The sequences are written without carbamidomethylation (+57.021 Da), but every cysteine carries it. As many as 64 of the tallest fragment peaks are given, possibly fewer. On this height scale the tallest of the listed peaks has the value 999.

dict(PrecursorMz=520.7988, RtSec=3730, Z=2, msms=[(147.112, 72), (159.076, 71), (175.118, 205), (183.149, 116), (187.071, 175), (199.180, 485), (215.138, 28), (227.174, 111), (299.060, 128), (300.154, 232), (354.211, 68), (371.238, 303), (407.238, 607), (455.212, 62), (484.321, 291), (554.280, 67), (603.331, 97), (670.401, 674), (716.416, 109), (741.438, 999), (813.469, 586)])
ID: DAIAWLPVR 99%
Molecular formula: C49H77N13O12
Theoretical neutral mass: 1039.5815 Da
Intensity explained: 55%
Order not shown by the fragments: D1-A2, P7-V8
Peak assignments:
159.076: a2
175.118: y1
187.071: b2
300.154: b3
354.211: y3-NH3
371.238: y3
484.321: y4
670.401: y5
741.438: y6

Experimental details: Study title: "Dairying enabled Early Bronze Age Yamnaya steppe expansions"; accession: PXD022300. Experimental condition: organism: Homo sapiens; material: dental calculus (ancient). Cleavage enzyme: trypsin. Tandem mass spectra were obtained on Q Exactive HF.